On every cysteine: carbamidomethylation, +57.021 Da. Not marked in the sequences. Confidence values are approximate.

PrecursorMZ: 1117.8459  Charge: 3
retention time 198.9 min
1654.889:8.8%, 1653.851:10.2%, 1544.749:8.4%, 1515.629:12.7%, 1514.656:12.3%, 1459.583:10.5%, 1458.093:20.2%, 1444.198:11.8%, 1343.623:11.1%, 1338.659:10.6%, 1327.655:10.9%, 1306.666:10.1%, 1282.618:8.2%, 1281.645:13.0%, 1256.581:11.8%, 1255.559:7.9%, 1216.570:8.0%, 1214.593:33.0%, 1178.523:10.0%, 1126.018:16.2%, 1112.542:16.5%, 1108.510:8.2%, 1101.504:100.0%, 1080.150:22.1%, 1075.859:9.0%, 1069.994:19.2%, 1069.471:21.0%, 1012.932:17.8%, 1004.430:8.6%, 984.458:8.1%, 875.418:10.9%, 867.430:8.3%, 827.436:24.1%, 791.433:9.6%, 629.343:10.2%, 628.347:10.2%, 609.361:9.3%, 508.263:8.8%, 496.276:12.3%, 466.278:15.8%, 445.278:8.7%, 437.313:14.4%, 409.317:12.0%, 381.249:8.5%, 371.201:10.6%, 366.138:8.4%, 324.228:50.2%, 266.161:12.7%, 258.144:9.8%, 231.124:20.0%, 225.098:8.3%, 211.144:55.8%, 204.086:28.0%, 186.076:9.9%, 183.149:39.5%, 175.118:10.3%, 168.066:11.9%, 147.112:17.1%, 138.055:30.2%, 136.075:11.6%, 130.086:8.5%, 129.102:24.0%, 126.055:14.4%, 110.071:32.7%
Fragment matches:
147.112	y1+ +K
875.418	y7+
1101.504	y9+ +PE
1214.593	y10+ +L
1327.655	y11+ +L
984.458	y17++
1178.523	y21++
1458.093	y26++
1514.656	y27++ +L
1080.150	y29+++ +PL
211.144	b2+ +IP
324.228	b3+ +L
437.313	b4+ +L
609.361	b6+ +GD
1012.932	b19++
1069.471	b20++ +L
1126.018	b21++ +L
129.102	y1-H2O+
130.086	y1-NH3+
258.144	y2-H2O+
183.149	a2+
409.317	a4+
381.249	internal PLLG
496.276	internal PLLGD
110.071	imm. H
Peptide: IPLLGDEEEGSEDEGESTHLLPENENELEK (90%)
Formula: C140H219N35O60
Monoisotopic mass: 3350.5161 Da
Precursor error: -0.1 ppm
Protein's organism: Homo sapiens
Measured neutral mass: 3350.516 Da
Residues the ladder does not order: G5-D6, G10-D13, E14-H19, P22-E23, N24-E29

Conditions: Species sampled: Homo sapiens. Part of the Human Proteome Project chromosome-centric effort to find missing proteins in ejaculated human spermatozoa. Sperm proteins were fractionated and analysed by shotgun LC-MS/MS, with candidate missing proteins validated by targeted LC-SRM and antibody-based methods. Conditions of this sample: material: ejaculated spermatozoa. Protease used: trypsin. Fragmentation | HCD.